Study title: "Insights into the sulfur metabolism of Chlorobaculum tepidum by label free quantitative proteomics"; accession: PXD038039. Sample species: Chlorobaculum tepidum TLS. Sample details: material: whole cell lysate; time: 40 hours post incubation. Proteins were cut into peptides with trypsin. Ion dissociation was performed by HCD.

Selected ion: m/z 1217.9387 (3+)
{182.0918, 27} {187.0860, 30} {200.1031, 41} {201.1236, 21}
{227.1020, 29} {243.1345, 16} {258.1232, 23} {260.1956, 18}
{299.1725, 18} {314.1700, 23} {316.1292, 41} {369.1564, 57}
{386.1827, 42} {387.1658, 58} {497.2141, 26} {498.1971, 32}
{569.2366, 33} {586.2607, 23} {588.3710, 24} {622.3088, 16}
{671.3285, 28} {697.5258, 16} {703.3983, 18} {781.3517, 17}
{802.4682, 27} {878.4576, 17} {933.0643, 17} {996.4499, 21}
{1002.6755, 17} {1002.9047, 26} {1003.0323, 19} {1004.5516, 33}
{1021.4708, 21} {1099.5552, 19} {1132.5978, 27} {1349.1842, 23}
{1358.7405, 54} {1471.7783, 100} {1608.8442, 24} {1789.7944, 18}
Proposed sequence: QAWEAIEQGISIETWAETHPELQAMVDQSLLK 0.90
Elemental formula: C162H251N41O53S | Calculated monoisotopic mass: 3650.7927 Da | Error: +0.4 ppm | Intensity explained: 70%
Fragment ions: 182.09 is b2-H2O, 200.10 is b2, 201.12 is internal IS, 227.10 is internal PE, 243.13 is internal IE, 258.12 is internal AW, 260.20 is y2, 299.17 is internal QGI, 314.17 is internal EAI, 316.13 is internal WE, 369.16 is b3-NH3, 386.18 is b3, 387.17 is internal AWE, 497.21 is b4-H2O, 498.20 is b4-NH3, 569.24 is b5-NH3, 586.26 is b5, 588.37 is y5, 703.40 is y6, 802.47 is y7, 996.45 is b9-NH3, 1004.55 is y9, 1132.60 is y10, 1471.78 is y13, 1608.84 is y14